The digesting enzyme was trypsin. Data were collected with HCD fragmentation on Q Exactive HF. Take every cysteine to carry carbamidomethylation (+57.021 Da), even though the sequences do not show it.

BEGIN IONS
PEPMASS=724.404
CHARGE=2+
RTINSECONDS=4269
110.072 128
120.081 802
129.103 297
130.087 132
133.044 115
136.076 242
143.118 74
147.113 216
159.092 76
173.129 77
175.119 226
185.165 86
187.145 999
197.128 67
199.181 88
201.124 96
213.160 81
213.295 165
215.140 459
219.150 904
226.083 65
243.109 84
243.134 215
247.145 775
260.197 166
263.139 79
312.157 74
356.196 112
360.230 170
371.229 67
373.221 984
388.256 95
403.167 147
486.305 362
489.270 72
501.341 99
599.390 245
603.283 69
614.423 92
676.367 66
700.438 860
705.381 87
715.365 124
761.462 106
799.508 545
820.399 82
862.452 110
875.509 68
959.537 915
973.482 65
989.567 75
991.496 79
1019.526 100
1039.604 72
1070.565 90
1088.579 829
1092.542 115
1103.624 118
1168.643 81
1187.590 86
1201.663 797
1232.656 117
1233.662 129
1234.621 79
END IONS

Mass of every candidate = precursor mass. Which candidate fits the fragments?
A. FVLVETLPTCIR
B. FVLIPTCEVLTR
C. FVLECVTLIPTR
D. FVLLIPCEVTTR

C, peptide FVLECVTLIPTR. b and y ions that find a matching peak: 5 for A, 5 for B, 12 for C and 5 for D.

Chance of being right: 99%
Labelled peaks:
- int. TL-CO, 187.145
- y(3), 373.221
- y(8), 959.537
- a(2), 219.150
- y(6), 700.438
- y(9), 1088.579
- F immonium, 120.081
- y(10), 1201.663
- b(2), 247.145
- y(7), 799.508
- int. TL, 215.140
- y(4), 486.305
- y(5), 599.390
- y(1), 175.119
- int. LE, 243.134
- b(3), 360.230
- int. LEC, 403.167
- C(cam) immonium, 133.044
- y(3)-NH3, 356.196
- int. VT, 201.124
- y(9)-H2O, 1070.565
- int. VL-CO, 185.165
- int. VL, 213.160
- int. VT-CO, 173.129
- b(4), 489.270
- int. TL-H2O, 197.128